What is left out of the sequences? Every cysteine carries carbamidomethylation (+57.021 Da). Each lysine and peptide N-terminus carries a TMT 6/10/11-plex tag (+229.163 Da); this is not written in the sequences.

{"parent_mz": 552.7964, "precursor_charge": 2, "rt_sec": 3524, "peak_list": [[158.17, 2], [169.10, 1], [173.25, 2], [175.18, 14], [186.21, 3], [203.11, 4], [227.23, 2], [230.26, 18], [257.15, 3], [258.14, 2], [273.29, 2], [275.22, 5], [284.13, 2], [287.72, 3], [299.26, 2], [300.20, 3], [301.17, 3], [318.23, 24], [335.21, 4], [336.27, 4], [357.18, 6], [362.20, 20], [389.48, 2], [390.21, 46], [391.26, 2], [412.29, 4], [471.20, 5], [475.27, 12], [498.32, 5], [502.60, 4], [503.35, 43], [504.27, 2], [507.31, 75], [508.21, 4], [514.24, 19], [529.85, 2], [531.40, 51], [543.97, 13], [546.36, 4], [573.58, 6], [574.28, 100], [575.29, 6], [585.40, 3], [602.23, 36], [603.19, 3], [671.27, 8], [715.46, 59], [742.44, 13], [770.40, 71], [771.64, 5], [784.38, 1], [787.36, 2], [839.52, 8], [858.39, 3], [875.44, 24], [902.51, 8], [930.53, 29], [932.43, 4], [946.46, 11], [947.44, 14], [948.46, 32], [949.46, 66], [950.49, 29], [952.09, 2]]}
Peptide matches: {"CLAPVCR": "99%"}
Elemental formula: C43[13C]4H82N13[15N]O12S2
Calculated mass: 1103.5783 Da
Precursor mass error: -0.0 ppm
Share of listed intensity explained: 61%
Backbone bonds with an ion: 6 of 6
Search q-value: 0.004
Organism: Paratrimastix pyriformis
Measured neutral mass: 1103.578 Da
Peptide ends: one end was not made by the enzyme
Residues whose order the peaks leave open: none
Identified fragments: 574.28 -> b3, 770.40 -> b5, 715.46 -> y6, 531.40 -> y4, 390.21 -> b1, 503.35 -> b2, 602.23 -> y5, 930.53 -> b6, 318.23 -> y2-NH3, 362.20 -> a1, 514.24 -> y4-NH3, 175.18 -> y1, 742.44 -> a5, 543.97 -> precursor-H2O^2, 475.27 -> a2, 671.27 -> b4, 902.51 -> a6, 575.29 -> b3 iso1, 335.21 -> y2, 546.36 -> a3, 603.19 -> y5 iso1, 585.40 -> y5-NH3, 504.27 -> b2 iso1, 391.26 -> b1 iso1, 158.17 -> y1-NH3

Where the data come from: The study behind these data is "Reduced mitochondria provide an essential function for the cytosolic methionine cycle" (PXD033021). The specimen is from Paratrimastix pyriformis. The sample: material: cells; tmt channels: differential centrifugation subcellular fractions (LOPIT). The peptides come from proteins digested with trypsin. Peptides were fragmented with CID and the spectra were recorded on Orbitrap Fusion. Expect fragment mass errors of up to 0.5 m/z.